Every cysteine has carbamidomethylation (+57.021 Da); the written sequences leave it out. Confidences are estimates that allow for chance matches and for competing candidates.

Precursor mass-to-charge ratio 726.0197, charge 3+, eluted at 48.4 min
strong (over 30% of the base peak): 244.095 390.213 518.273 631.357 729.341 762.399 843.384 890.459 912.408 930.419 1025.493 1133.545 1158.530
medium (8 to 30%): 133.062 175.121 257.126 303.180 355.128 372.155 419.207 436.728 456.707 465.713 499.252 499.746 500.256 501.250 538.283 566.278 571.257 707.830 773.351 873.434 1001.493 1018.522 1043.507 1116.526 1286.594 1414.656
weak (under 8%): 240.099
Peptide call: (pyro)-QVAHFYNSIDQQMIQSQR (near certain, 99%)
PTMs: cyclisation to pyroglutamate on the N-terminus | Chemical formula: C94H142N28O30S | Precursor error: +9.4 ppm | Matched intensity: 94% | From protein: Cytoplasmic dynein 2 heavy chain 1 (DYNC2H1, Q8NCM8) | Protein positions: 619-636 | Precursor neutral mass: 2175.037 Da
Marked peaks: 175.121 y_1; 303.180 y_2; 390.213 y_3; 518.273 y_4; 631.357 y_5; 762.399 y_6; 890.459 y_7; 1018.522 y_8; 1133.545 y_9; 419.207 b_4; 566.278 b_5; 729.341 b_6; 843.384 b_7; 930.419 b_8; 465.713 b_8++; 1043.507 b_9; 1158.530 b_10; 1286.594 b_11; 1414.656 b_12; 707.830 b_12++; 773.351 b_13++; 501.250 y_4-NH3; 873.434 y_7-NH3; 436.728 y_7-H2O++; 1001.493 y_8-NH3; 1116.526 y_9-NH3; 912.408 b_8-H2O; 456.707 b_8-H2O++; 1025.493 b_9-H2O; 571.257 b_10-NH3++; 538.283 a_5; 244.095 DQ internal; 257.126 QQ internal; 372.155 DQQ internal

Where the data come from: The sample comes from Homo sapiens. The digesting enzyme was trypsin. Which fragmentation method? HCD.